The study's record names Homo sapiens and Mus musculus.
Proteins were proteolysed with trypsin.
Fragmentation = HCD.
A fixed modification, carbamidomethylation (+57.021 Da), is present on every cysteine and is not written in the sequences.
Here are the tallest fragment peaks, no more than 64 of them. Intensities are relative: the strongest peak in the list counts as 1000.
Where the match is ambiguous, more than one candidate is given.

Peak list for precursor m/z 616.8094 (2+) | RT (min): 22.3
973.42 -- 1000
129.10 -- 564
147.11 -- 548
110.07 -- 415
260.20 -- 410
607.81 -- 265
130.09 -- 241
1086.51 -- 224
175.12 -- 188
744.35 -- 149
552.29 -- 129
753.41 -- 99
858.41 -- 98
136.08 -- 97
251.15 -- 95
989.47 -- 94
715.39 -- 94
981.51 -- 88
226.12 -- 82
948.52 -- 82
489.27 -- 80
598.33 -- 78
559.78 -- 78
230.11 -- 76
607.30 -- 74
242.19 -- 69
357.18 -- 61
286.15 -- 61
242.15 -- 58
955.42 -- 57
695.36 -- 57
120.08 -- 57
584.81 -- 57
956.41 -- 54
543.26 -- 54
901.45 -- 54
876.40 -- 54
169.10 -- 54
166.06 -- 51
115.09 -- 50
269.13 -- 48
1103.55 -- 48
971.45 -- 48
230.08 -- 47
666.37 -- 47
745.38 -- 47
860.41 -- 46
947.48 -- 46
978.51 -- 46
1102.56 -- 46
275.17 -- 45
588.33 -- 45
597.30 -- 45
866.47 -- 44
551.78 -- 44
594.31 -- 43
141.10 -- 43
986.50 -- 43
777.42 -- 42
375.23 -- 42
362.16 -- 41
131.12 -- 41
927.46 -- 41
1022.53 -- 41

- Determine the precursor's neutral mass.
  The m/z less the proton mass (1.00728), all multiplied by 2, is 1231.604 Da.

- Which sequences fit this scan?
  ERESLENDLK
Estimated confidence: near certain, 99%

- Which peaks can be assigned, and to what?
  y1 147.11, y2 260.20, y3 375.23, y4 489.27, y8 947.48, y9 1103.55, y9++ 552.29, b2 286.15, b6 744.35, b7 858.41, b8 973.42, b9 1086.51, y1-H2O 129.10, y1-NH3 130.09, y2-H2O 242.19, b2-NH3 269.13, b5-H2O 597.30, b8-H2O 955.42, b8-NH3 956.41, parent-H2O++ 607.81, internal ND 230.08, internal LEN 357.18

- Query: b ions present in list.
  b2, b6, b7, b8 and b9.

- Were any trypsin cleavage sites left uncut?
  The enzyme failed to cut after R2, giving a count of 1.

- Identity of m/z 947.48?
  Ion y8 is the peak at m/z 947.48: the last 8 residues (ESLENDLK), charge 1+.

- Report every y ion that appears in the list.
  y1, y2, y3, y4, y8 and y9.